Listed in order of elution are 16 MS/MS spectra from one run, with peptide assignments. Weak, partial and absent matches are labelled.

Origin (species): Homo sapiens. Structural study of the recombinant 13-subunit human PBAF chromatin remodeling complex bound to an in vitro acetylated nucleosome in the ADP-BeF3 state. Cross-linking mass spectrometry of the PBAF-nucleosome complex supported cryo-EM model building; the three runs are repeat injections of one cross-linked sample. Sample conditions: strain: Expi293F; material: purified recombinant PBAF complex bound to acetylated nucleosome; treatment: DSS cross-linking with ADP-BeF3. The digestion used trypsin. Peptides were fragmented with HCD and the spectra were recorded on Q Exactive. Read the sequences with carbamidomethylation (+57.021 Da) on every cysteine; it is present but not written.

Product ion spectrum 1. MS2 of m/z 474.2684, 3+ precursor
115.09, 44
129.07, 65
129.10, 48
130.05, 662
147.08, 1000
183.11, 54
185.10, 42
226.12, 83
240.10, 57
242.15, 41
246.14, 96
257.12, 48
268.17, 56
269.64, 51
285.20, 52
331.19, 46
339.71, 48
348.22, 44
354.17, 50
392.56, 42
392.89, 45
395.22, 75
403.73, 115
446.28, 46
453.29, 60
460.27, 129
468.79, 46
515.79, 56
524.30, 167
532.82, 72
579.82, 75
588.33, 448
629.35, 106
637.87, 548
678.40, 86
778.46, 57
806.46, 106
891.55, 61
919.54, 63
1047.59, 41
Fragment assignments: y1 at 147.08, y2 at 246.14, b2 at 285.20, b4 at 453.29, b6 at 678.40, b6^2+ at 339.71, b7 at 806.46, b7^2+ at 403.73, b8 at 919.54, b8^2+ at 460.27, b9 at 1047.59, b9^2+ at 524.30, b10^2+ at 588.33, b11^2+ at 637.87, y1-H2O at 129.07, y1-NH3 at 130.05, b2-NH3 at 268.17, b6-NH3^2+ at 331.19, b7-NH3^2+ at 395.22, b9-NH3^2+ at 515.79, b10-NH3^2+ at 579.82, b11-NH3^2+ at 629.35, a7 at 778.46, a8 at 891.55, PQ internal at 226.12, QI internal at 242.15, QQ internal at 257.12, PQQ internal at 354.17
Matches:
1) KRPAPQQIQQVQ, 0.99
Formula: C61H105N21O18; Precursor error: -7.9 ppm; Protein: SWI/SNF-related matrix-associated actin-dependent regulator of chromatin subfamily D member 1 (SMARCD1, Q96GM5); Residues: 101-112; Organism: Homo sapiens

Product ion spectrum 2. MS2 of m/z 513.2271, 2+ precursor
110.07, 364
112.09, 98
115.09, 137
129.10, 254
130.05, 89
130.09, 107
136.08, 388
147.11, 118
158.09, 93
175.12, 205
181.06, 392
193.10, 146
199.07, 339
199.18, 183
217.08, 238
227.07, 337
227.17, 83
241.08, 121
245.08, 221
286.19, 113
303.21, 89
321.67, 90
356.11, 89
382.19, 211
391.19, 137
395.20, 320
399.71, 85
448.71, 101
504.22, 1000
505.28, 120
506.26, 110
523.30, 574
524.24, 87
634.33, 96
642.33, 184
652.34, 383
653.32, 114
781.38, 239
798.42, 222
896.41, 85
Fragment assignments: y1 at 147.11, y2 at 303.21, y4 at 523.30, y5 at 652.34, y6 at 781.38, y6^2+ at 391.19, y7 at 896.41, y7^2+ at 448.71, b2 at 245.08, y1-H2O at 129.10, y1-NH3 at 130.09, y2-NH3 at 286.19, y5-H2O at 634.33, y6-H2O^2+ at 382.19, b2-H2O at 227.07, b3-H2O at 356.11, a2 at 217.08, p-H2O^2+ at 504.22, R-NH3 immonium at 112.09, Y immonium at 136.08
Matches:
1) EDEEGYRK, 0.99
Formula: C42H64N12O18; Precursor error: -6.3 ppm

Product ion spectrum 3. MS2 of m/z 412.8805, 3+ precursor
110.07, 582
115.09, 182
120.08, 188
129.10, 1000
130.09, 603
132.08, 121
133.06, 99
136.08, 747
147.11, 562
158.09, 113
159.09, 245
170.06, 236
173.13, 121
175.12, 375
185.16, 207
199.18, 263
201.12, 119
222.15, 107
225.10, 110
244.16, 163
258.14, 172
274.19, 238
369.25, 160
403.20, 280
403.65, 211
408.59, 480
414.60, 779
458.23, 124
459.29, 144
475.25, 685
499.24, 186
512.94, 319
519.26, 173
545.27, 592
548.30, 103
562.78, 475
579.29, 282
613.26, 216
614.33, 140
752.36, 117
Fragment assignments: y1 at 175.12, y2 at 274.19, y4 at 458.23, y5 at 545.27, b6 at 579.29, y1-NH3 at 158.09, H immonium at 110.07
Matches:
1) VSHSPALSSD(-h2o)VR, 0.20
2) VSHSPALSS(-h2o)DVR, 0.15
3) other, 0.65

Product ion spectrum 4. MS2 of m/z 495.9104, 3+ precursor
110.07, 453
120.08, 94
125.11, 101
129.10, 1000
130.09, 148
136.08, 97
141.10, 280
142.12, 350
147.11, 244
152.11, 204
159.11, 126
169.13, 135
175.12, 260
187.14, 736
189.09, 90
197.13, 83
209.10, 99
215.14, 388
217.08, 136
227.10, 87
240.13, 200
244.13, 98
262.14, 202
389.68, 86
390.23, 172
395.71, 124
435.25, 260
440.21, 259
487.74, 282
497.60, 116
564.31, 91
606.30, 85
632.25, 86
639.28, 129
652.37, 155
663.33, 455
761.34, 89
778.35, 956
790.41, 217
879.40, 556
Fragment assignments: no ion series assigned
Matches: not identified

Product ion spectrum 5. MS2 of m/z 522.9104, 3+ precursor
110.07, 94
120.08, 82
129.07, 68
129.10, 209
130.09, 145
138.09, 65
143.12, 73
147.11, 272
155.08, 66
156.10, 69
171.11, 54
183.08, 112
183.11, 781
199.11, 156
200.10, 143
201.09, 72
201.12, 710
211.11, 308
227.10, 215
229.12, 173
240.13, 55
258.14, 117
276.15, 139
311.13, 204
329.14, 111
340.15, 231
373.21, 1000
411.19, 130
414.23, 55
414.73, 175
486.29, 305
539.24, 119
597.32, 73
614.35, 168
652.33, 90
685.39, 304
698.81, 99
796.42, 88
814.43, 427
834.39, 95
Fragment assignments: y1 at 147.11, y2 at 276.15, y13^2+ at 698.81, b2 at 171.11, b3 at 258.14, y1-H2O at 129.10, y1-NH3 at 130.09, b3-H2O at 240.13, a2 at 143.12, F immonium at 120.08
Matches:
1) VASVFAN(deam)ADKGDDEK, 0.55
2) other, 0.45

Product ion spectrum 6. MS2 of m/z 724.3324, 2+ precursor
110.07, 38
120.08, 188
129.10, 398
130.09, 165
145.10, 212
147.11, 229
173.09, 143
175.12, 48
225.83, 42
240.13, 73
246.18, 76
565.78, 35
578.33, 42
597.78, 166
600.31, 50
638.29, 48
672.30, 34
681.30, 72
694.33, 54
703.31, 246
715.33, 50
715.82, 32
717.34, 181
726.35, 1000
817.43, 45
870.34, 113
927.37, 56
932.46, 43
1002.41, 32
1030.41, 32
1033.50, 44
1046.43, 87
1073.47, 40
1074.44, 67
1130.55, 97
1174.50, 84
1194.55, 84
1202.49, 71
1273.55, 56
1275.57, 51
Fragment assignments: y1 at 147.11, y2 at 246.18, y5 at 578.33, y9 at 1073.47, y11^2+ at 638.29, b2 at 173.09, b8 at 870.34, b9 at 927.37, b10 at 1074.44, b11 at 1202.49, y1-H2O at 129.10, y1-NH3 at 130.09, a2 at 145.10, a10 at 1046.43, p-H2O^2+ at 715.33, p-NH3^2+ at 715.82, F immonium at 120.08
Matches:
1) TATTQETDGFQVK and a sodium ion in place of a proton (+21.982 Da), position not fixed by the fragments, 0.90
Protein: SWI/SNF-related matrix-associated actin-dependent regulator of chromatin subfamily D member 1 (SMARCD1, Q96GM5); Residues: 261-273; Organism: Homo sapiens

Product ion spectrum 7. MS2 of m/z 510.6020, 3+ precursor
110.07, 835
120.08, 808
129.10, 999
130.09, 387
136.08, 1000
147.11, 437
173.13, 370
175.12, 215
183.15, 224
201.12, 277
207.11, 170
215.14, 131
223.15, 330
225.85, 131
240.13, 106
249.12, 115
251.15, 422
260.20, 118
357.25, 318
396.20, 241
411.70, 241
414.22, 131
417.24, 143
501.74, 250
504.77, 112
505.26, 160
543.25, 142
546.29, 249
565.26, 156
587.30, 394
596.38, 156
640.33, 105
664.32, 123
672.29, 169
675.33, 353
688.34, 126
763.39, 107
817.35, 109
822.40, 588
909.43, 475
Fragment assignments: y1 at 147.11, y2 at 260.20, y3 at 357.25, y5 at 596.38, y10^2+ at 640.33, b2 at 251.15, b3 at 414.22, b4 at 543.25, b5 at 672.29, y1-H2O at 129.10, y1-NH3 at 130.09, b3-H2O at 396.20, b6-H2O at 817.35, a2 at 223.15, E(-h2o)K internal at 240.13, H immonium at 110.07, Y immonium at 136.08
Matches:
1) HLYEEYVE(-h2o)KPLK, 0.85
2) other, 0.15
Formula: C73H108N16O20; Precursor error: -5.5 ppm; Protein: Bromodomain-containing protein 7 (BRD7, Q9NPI1); Residues: 13-24; Organism: Homo sapiens

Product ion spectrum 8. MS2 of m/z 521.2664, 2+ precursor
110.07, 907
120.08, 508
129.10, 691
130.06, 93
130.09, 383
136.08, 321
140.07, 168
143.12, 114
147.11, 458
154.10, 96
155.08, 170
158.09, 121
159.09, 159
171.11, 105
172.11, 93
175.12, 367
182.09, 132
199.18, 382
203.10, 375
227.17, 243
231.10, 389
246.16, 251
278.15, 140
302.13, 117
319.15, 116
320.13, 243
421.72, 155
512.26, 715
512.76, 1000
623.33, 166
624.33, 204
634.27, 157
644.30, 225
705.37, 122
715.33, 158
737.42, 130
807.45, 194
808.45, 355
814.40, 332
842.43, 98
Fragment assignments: y1 at 147.11, y2 at 278.15, y5 at 705.37, y6 at 842.43, y6^2+ at 421.72, y1-H2O at 129.10, y1-NH3 at 130.09, b2-H2O at 182.09, b3-H2O at 319.15, b3-NH3 at 320.13, b5-NH3 at 634.27, a2 at 172.11, p-H2O^2+ at 512.26, p-NH3^2+ at 512.76, H immonium at 110.07, W immonium at 159.09
Matches:
1) QAHWQLMK, 0.98
Formula: C47H72N14O11S; Precursor error: -4.1 ppm; Protein: Microspherule protein 1 (MCRS1, Q96EZ8); Residues: 252-259; Organism: Homo sapiens

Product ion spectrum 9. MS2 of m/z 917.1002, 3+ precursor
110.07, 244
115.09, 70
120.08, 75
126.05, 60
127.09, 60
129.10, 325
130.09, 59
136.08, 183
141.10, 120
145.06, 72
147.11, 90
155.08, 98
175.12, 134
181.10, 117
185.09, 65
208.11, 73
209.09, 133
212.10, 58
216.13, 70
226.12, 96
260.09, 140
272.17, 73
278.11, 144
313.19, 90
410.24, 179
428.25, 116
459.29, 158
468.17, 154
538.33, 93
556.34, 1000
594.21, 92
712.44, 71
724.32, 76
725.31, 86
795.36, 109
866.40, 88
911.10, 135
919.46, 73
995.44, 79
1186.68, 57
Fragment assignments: y1 at 147.11, y4 at 459.29, y5 at 556.34, y7 at 712.44, b2 at 226.12, y1-H2O at 129.10, y1-NH3 at 130.09, y5-H2O at 538.33, b2-H2O at 208.11, b2-NH3 at 209.09, b5-NH3 at 468.17, b8-H2O at 724.32, b8-NH3 at 725.31, b9-H2O at 795.36, b10-H2O at 866.40, b11-H2O at 995.44, p-H2O^3+ at 911.10, SG internal at 145.06, PS internal at 185.09, SK internal at 216.13, SGD internal at 260.09, PSK internal at 313.19, PPSK internal at 410.24
Matches:
1) QPSGDSGLAAETSAIS(ph)QDLEGVPPSKK, 0.25
2) QPSGDSGLAAETS(ph)AISQDLEGVPPSKK, 0.15
3) QPSGDS(ph)GLAAETSAISQDLEGVPPSKK, 0.15
4) other, 0.45

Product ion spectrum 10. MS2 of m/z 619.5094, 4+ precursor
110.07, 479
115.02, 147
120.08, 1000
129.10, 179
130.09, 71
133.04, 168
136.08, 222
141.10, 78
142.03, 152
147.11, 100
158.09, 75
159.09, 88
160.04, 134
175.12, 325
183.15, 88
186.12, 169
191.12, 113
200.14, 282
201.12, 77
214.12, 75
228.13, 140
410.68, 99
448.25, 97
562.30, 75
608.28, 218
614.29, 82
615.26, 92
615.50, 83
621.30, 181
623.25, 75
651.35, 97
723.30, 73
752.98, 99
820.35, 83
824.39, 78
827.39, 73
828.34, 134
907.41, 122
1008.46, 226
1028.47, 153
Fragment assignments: y1 at 175.12, y4 at 448.25, y5 at 608.28, y6 at 723.30, y7 at 820.35, y7^2+ at 410.68, y18^3+ at 752.98, b13^2+ at 828.34, y1-NH3 at 158.09, a2 at 191.12, VN-CO internal at 186.12, LN-CO internal at 200.14, VN internal at 214.12, LN internal at 228.13, H immonium at 110.07, F immonium at 120.08, C(cam) immonium at 133.04, W immonium at 159.09
Matches:
1) FACQWLNAHFEVNPDCSVSR, carrying a calcium ion in place of two protons (+37.947 Da) at an undetermined site, 0.40
2) other, 0.60

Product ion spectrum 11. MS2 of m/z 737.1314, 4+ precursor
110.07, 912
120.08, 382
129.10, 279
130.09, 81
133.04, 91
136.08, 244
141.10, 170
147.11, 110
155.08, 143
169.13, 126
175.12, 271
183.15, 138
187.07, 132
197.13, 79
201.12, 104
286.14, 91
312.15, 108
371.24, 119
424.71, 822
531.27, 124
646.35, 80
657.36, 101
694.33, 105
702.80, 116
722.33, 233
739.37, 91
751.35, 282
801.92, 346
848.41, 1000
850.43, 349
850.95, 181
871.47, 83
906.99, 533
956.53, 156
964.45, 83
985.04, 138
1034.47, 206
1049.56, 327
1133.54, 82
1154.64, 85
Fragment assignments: no ion series assigned
Matches: no confident match

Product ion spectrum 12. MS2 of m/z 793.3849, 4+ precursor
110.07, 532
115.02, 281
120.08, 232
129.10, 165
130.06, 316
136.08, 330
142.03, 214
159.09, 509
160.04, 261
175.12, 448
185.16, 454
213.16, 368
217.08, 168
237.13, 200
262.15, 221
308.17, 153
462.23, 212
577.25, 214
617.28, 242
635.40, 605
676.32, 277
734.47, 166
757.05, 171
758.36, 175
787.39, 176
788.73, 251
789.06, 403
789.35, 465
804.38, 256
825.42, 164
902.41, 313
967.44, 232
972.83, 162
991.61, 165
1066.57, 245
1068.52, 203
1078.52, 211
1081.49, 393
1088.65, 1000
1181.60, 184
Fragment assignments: no ion series assigned
Matches: not identified

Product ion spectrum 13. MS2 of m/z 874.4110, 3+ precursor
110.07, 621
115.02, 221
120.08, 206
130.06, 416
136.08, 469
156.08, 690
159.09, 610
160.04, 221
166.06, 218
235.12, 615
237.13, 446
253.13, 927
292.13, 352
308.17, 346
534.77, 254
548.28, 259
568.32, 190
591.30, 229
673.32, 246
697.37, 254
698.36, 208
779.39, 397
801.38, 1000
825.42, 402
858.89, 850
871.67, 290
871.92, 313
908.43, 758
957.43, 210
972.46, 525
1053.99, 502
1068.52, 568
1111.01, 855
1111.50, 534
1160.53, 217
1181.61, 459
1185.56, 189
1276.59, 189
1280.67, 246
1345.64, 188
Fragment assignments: no ion series assigned
Matches: no peptide assigned

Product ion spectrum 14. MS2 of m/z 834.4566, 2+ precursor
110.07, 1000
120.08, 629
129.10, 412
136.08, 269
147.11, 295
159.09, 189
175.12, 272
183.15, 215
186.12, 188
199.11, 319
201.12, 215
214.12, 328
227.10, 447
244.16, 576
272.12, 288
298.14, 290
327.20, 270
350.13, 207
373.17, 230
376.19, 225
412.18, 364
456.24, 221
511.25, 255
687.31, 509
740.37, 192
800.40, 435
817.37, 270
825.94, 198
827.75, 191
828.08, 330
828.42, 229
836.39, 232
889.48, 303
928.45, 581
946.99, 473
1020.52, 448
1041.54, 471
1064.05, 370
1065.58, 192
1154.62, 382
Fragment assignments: y1 at 147.11, y2 at 244.16, b2 at 214.12, b3 at 327.20, b4 at 456.24, b6 at 740.37, y1-H2O at 129.10, a2 at 186.12, p-NH3^2+ at 825.94, H immonium at 110.07, F immonium at 120.08
Matches:
1) (carb)-GIIEFHVIGNSLTPK, 0.35
2) other, 0.65

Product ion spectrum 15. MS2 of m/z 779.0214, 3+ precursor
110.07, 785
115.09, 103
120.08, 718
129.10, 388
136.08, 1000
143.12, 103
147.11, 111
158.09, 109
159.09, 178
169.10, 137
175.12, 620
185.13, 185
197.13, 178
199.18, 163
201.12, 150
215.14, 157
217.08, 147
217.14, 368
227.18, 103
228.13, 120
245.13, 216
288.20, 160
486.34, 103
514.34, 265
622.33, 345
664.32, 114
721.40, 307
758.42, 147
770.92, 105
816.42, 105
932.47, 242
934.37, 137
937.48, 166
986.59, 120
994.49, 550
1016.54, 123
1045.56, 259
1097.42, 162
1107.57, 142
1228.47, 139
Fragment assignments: y1 at 175.12, y2 at 288.20, y5 at 622.33, y6 at 721.40, y8 at 937.48, y9 at 994.49, y10 at 1107.57, b8 at 934.37, b10 at 1228.47, y1-NH3 at 158.09, SE internal at 217.08, MI-CO internal at 217.14, MI internal at 245.13, F immonium at 120.08, Y immonium at 136.08
Matches:
1) QLEDDGEFYMIGSEVGNYLR, 0.90
Formula: C102H151N25O36S; Precursor error: -2.2 ppm; Protein: SWI/SNF-related matrix-associated actin-dependent regulator of chromatin subfamily B member 1 (SMARCB1, Q12824); Residues: 18-37; Organism: Homo sapiens

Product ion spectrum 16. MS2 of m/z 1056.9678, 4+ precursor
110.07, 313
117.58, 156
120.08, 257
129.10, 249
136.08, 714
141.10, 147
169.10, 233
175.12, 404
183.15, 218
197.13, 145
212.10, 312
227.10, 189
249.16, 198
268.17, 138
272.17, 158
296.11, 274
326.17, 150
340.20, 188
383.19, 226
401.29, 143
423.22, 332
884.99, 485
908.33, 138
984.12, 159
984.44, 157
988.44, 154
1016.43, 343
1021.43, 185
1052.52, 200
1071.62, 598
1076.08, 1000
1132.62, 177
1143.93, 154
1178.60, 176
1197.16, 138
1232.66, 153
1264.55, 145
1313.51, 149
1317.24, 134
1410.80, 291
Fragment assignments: no ion series assigned
Matches: unidentified